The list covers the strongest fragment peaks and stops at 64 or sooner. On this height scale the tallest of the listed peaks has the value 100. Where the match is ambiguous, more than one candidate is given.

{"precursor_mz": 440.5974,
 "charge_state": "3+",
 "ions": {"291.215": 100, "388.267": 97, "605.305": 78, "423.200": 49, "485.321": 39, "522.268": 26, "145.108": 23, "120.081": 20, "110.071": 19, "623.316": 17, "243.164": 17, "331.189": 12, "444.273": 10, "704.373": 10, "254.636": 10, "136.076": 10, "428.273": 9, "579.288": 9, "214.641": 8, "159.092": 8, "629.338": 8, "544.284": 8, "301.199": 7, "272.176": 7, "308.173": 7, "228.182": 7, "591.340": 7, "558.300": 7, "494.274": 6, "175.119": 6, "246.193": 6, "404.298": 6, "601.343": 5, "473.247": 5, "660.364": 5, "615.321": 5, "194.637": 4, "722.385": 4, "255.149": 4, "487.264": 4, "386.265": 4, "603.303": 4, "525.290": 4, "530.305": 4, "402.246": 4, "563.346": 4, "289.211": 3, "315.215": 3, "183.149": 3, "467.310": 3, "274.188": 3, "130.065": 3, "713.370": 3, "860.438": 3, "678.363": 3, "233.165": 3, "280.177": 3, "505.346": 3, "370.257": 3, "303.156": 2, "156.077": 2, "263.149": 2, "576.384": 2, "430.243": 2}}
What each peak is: y1 +K[iTRAQ4plex] at 291.215, y2 +P at 388.267, y2 2+ at 194.637, y3 +P at 485.321, y3 2+ at 243.164, b1 +[iTRAQ4plex]-Y at 308.173, b2 +D at 423.200, b3 +V at 522.268, b4 +T at 623.316, b5 +V at 722.385, y1-NH3 at 274.188, y2-H2O at 370.257, y3-H2O at 467.310, b4-H2O at 605.305, b5-H2O at 704.373, a1 at 280.177, a3 at 494.274, immonium Y at 136.076, whole tag at 145.108
Candidate: [iTRAQ4plex]-YDVTVLPPK[iTRAQ4plex]
ID confidence: 99%
PTMs: an iTRAQ 4-plex tag on the N-terminus and an iTRAQ 4-plex tag on K9; Formula: C57[13C]6H102N12[15N]2O16; Protein: Izumo sperm-egg fusion protein 1 (Izumo1, Q9D9J7); Location: 248-256; Organism: Mus musculus; Precursor neutral mass: 1318.770 Da; Order not shown by the fragments: none

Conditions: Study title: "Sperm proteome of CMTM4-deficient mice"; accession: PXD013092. Species: Mus musculus. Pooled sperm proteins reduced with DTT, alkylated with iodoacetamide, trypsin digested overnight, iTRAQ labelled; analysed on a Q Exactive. Protein digestion was performed with trypsin. Instrument for these spectra: Q Exactive.